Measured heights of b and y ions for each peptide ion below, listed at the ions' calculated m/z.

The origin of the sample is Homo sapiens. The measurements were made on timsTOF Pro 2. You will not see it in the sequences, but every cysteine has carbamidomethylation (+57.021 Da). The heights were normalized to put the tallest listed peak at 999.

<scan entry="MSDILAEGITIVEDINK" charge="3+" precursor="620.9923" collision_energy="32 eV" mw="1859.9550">
<mass>447.191 466.258 489.267 560.275 618.309 631.312 717.378 817.376 830.462 930.460 931.509 1230.658</mass>
<y>804 968 780 531 562 749 531 258 999 460 804 359</y>
<assignment>"b4" "y8²⁺" "y4" "b5" "y5" "b6" "y6" "b8" "y7" "b9" "y8" "y11"</assignment>
</scan>

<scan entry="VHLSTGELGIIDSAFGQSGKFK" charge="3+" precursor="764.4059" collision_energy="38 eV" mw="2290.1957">
<mass>237.135 294.181 350.219 419.227 437.251 447.738 449.743 479.298 485.261 528.777 538.298 566.330 586.291 595.320 642.833 661.851 694.388 699.375 724.362 751.410 784.428 837.446 877.460 894.468 898.478 927.983 969.515 971.499 1007.552 1028.042 1056.547 1096.571 1120.636 1171.574 1235.663 1284.658 1540.801</mass>
<y>547 500 696 643 500 531 819 430 909 675 500 632 473 313 707 452 425 749 664 266 542 691 430 505 356 547 393 340 271 760 122 446 271 999 298 271 356</y>
<assignment>"b2" "y2" "b3" "b8²⁺" "b4" "b9²⁺" "y8²⁺" "y4" "y9²⁺" "y10²⁺" "b5" "y5" "y11²⁺" "b6" "y12²⁺" "b13²⁺" "y6" "y13²⁺" "b7" "y7" "y15²⁺" "b8" "y17²⁺" "b9" "y8" "y18²⁺" "y9" "y19²⁺" "b10" "y20²⁺" "y10" "y21²⁺" "b11" "y11" "b12" "y12" "b15"</assignment>
</scan>

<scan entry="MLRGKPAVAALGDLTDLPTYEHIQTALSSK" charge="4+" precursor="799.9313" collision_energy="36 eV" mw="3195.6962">
<mass>427.257 434.261 458.254 462.776 492.777 498.295 505.298 554.837 583.347 586.349 638.830 640.861 697.403 734.404 737.880 747.927 754.439 794.422 805.440 847.488 851.936 853.508 861.982 902.460 924.545 959.002 984.547 995.582 1016.515 1045.026 1101.568 1113.590 1137.087 1175.615 1280.714</mass>
<y>429 634 323 582 527 761 332 638 578 617 523 999 459 323 472 557 510 289 485 247 459 208 412 421 527 336 306 515 370 412 315 221 357 200 378</y>
<assignment>"b8²⁺" "y4" "b4" "b9²⁺" "y9²⁺" "b10²⁺" "y5" "b11²⁺" "b12²⁺" "b5" "y11²⁺" "b13²⁺" "b14²⁺" "y7" "y13²⁺" "b15²⁺" "b7" "y14²⁺" "b16²⁺" "y8" "y15²⁺" "b8" "b17²⁺" "y16²⁺" "b9" "y17²⁺" "y9" "b10" "y18²⁺" "y19²⁺" "y20²⁺" "y10" "y21²⁺" "b22²⁺" "b13"</assignment>
</scan>

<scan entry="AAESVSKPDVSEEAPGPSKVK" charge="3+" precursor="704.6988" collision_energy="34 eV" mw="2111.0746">
<mass>246.181 272.124 356.721 359.156 392.240 443.219 456.761 458.225 521.282 545.257 558.361 564.798 600.791 614.333 615.382 665.312 673.352 700.831 712.435 720.372 749.357 783.472 826.394 827.936 877.470 885.431 912.515 920.986 983.492 984.500 985.507 1021.026 1041.557 1071.532 1200.574 1227.658 1329.617 1400.654 1439.738</mass>
<y>307 373 689 266 434 310 395 258 299 115 187 357 239 220 102 241 151 398 999 285 379 176 187 343 373 132 126 228 222 360 310 206 285 140 173 123 143 154 88</y>
<assignment>"y2" "b3" "y7²⁺" "b4" "y8²⁺" "b9²⁺" "y9²⁺" "b5" "y10²⁺" "b6" "y5" "y11²⁺" "b12²⁺" "y12²⁺" "y6" "b13²⁺" "b7" "b14²⁺" "y7" "y14²⁺" "b15²⁺" "y8" "b17²⁺" "y16²⁺" "y17²⁺" "b9" "y9" "y18²⁺" "b20²⁺" "b10" "y19²⁺" "y20²⁺" "y10" "b11" "b12" "y12" "b13" "b14" "y14"</assignment>
</scan>

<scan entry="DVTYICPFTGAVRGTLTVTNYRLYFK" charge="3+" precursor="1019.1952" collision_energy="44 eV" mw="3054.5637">
<mass>294.181 479.214 592.298 752.328 1104.102 1152.629 1232.644 1243.628 1289.186 1417.784 1421.241</mass>
<y>805 440 663 626 701 686 537 999 500 425 455</y>
<assignment>"y2" "b4" "b5" "b6" "y19²⁺" "y20²⁺" "y21²⁺" "b22²⁺" "y22²⁺" "y11" "y24²⁺"</assignment>
</scan>

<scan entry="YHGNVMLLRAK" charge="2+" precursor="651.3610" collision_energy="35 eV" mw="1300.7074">
<mass>301.130 358.151 374.251 472.194 487.335 571.262 600.419 702.303 731.460 815.387 830.528 928.471 944.571 1001.592</mass>
<y>617 79 269 314 564 390 280 284 322 216 193 238 428 999</y>
<assignment>"b2" "b3" "y3" "b4" "y4" "b5" "y5" "b6" "y6" "b7" "y7" "b8" "y8" "y9"</assignment>
</scan>

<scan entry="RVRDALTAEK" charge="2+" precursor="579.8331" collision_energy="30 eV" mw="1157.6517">
<mass>412.278 448.240 527.305 632.361 711.426 1012.553</mass>
<y>956 811 999 743 658 478</y>
<assignment>"b3" "y4" "b4" "y6" "b6" "b9"</assignment>
</scan>

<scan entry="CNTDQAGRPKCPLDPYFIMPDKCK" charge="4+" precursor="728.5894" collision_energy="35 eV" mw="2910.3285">
<mass>275.081 435.238 446.225 491.155 519.759 550.265 619.214 647.318 649.817 690.251 749.848 778.359 807.362 812.399 891.443 892.414 903.374 937.420 956.462 1000.427 1010.954 1038.511 1067.496 1128.521 1133.016 1201.574 1298.627 1498.689 1613.716</mass>
<y>378 210 639 490 635 313 187 345 999 280 415 957 654 453 598 131 247 514 397 355 518 448 565 205 219 126 135 318 210</y>
<assignment>"b2" "y3" "y7²⁺" "b4" "y8²⁺" "y4" "b5" "y5" "y10²⁺" "b6" "b13²⁺" "y6" "b14²⁺" "y13²⁺" "y7" "y14²⁺" "b8" "b16²⁺" "y15²⁺" "b9" "b17²⁺" "y8" "b18²⁺" "b10" "b19²⁺" "y9" "y10" "b13" "b14"</assignment>
</scan>

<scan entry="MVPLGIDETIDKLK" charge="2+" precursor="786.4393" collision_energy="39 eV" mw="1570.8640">
<mass>231.116 328.169 611.359 717.451 726.385 846.493 961.520 1074.604 1131.626 1244.710 1341.762</mass>
<y>183 435 999 739 503 739 175 206 458 587 785</y>
<assignment>"b2" "b3" "b6" "y6" "b7" "y7" "y8" "y9" "y10" "y11" "y12"</assignment>
</scan>

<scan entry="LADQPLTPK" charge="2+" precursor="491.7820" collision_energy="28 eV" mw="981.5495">
<mass>244.166 300.155 345.213 555.350 798.436 869.473</mass>
<y>511 479 405 999 170 470</y>
<assignment>"y2" "b3" "y3" "y5" "y7" "y8"</assignment>
</scan>

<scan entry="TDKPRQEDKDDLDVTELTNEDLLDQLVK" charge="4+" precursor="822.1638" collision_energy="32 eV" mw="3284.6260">
<mass>359.265 487.324 536.798 593.819 602.351 607.294 644.343 700.885 715.435 721.350 726.389 765.406 778.863 828.397 828.519 943.442 943.546 970.459 999.984 1050.508 1072.589 1107.530 1186.631 1229.564 1286.106 1287.679</mass>
<y>520 557 515 338 848 260 666 432 926 453 432 437 770 728 656 489 536 364 968 999 656 370 239 411 260 229</y>
<assignment>"y3" "y4" "y9²⁺" "y10²⁺" "y5" "b10²⁺" "y11²⁺" "y12²⁺" "y6" "b12²⁺" "b6" "y13²⁺" "b13²⁺" "b14²⁺" "y7" "b16²⁺" "y8" "b8" "b17²⁺" "b18²⁺" "y9" "b19²⁺" "y10" "b21²⁺" "b22²⁺" "y11"</assignment>
</scan>